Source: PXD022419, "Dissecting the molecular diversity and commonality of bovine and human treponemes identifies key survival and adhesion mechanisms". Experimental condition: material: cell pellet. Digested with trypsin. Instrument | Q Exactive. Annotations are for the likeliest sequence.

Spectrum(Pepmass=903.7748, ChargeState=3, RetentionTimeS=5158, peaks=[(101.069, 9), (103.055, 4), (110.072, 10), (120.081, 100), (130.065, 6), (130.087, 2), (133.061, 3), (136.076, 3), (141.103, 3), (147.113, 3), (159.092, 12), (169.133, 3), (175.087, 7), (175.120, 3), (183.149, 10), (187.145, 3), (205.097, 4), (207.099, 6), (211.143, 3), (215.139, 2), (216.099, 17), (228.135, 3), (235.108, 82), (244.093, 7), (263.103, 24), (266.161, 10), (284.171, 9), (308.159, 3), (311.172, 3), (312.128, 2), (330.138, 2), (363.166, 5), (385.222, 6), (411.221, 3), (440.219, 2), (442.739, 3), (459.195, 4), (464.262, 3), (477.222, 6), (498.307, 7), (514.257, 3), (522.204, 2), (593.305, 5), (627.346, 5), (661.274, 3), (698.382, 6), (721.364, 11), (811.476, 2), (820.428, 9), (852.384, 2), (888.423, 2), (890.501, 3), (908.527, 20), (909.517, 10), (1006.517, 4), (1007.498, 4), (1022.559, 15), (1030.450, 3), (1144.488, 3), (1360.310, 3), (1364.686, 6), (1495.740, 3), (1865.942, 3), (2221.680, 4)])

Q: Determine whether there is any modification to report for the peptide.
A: No modification to report.

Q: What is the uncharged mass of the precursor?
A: Using (m/z − 1.00728) × 3, the mass is 2708.303 Da.

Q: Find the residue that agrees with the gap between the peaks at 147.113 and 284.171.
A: A difference of 137.058 is observed; it matches histidine (H), residue mass 137.059.

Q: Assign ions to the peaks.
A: y1 +K at 147.113, y2 +H at 284.171, y3 +T at 385.222, y4 +L at 498.307, y5 +E at 627.346, y6 +A at 698.382, y7 +L at 811.476, y8 +P at 908.527, y9 +N at 1022.559, y13 at 1495.740, b2 +DF at 263.103, b8 at 852.384, y1-NH3 at 130.087, y2-H2O at 266.161, y8-H2O at 890.501, a2 at 235.108, int PL-CO at 183.149, int FG at 205.097, int PL at 211.143, int SQ at 216.099, int QV at 228.135, int DQ at 244.093, int VNP at 311.172, int GGSQ at 330.138, int SQF at 363.166, int PLAE at 411.221, int QFMD at 522.204, Q immonium at 101.069, H immonium at 110.072, F immonium at 120.081

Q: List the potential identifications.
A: DFFGGSQLSQFMDQVNPLAELTHK 99%
Apparently also in the isolation window: ITDSPIGMIFPHVPLNDC[Carbamidomethyl]FPASEAWVQEFAAR [z=4] - y1 at 175.120, b2 at 215.139, y4 at 464.262, y5 at 593.305, y6 at 721.364, y7 at 820.428